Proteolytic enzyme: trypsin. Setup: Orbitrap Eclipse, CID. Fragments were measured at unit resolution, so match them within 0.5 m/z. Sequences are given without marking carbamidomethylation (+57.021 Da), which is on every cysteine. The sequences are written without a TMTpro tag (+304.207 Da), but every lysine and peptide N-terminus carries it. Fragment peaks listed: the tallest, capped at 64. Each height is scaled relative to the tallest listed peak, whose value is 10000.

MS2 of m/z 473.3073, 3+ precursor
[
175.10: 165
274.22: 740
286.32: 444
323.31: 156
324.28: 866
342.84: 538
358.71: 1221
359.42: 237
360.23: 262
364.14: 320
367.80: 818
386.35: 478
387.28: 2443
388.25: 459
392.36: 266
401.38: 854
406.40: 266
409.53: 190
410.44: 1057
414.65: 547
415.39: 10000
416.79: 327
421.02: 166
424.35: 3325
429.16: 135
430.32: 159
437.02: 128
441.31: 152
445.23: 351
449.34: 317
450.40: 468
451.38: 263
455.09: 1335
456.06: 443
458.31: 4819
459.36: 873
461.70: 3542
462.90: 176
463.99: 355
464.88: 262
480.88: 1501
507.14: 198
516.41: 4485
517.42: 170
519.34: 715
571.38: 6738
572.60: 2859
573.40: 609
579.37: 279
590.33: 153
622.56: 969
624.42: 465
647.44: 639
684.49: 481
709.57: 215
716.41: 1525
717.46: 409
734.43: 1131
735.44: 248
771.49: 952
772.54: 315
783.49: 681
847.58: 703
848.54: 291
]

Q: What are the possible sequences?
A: TLQSILAIVR
Estimated probability: 99%

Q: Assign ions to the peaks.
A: y1 (175.10) | y2 (274.22) | y5^2 (286.32) | b3^2 (324.28) | y6^2 (342.84) | b4^2 (367.80) | y7^2 (386.35) | y3 (387.28) | y3 M+1 (388.25) | b1 (406.40) | b5-18^2 (415.39) | b5^2 (424.35) | y8^2 (450.40) | y4 (458.31) | y4 M+1 (459.36) | b6^2 (480.88) | b7^2 (516.41) | b2 (519.34) | y5 (571.38) | b9^2 (622.56) | b3 (647.44) | y6 (684.49) | b4-18 (716.41) | b4 (734.43) | b4 M+1 (735.44) | y7 (771.49) | y7 M+1 (772.54) | b5 (847.58) | b5 M+1 (848.54)

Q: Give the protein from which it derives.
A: Guanine nucleotide-binding protein G(t) subunit alpha-1 (GNAT1, P11488), residues 73 to 82.